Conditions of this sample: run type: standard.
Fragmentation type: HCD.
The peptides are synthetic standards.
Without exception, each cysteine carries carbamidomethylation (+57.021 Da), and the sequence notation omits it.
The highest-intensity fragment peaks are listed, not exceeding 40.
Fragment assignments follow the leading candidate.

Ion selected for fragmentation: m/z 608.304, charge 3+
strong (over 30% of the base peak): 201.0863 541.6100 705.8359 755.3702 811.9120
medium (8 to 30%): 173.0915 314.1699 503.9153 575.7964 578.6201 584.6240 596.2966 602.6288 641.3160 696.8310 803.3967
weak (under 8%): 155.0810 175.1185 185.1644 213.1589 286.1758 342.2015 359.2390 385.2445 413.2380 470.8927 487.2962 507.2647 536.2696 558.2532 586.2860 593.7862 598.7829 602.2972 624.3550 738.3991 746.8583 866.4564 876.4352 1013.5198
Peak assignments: [(811.91, "y(13)^2+"), (755.37, "y(12)^2+"), (705.84, "y(11)^2+"), (541.61, "y(13)^3+"), (201.09, "b(2)"), (314.17, "b(3)"), (173.09, "a(2)"), (641.32, "y(10)^2+"), (696.83, "y(11)-H2O^2+"), (575.80, "y(9)^2+"), (503.92, "y(12)^3+"), (584.62, "y(14)^3+"), (602.63, "parent-NH3^3+"), (803.40, "y(13)-NH3^2+"), (876.44, "y(14)^2+"), (507.26, "y(8)^2+"), (413.24, "b(4)"), (185.16, "internal-LV-CO"), (487.30, "y(4)"), (602.30, "parent-H2O^3+"), (624.36, "y(5)"), (1013.52, "y(8)"), (866.46, "y(7)"), (746.86, "y(12)-NH3^2+"), (175.12, "y(1)"), (359.24, "y(3)"), (342.20, "internal-ELV"), (286.18, "a(3)"), (213.16, "internal-LV"), (385.24, "a(4)"), (738.40, "y(6)")]
Candidate: AELVEMHFQNHQLAR (confidence 99%)
Elemental formula: C79H123N25O23S | Precursor neutral mass: 1821.890 Da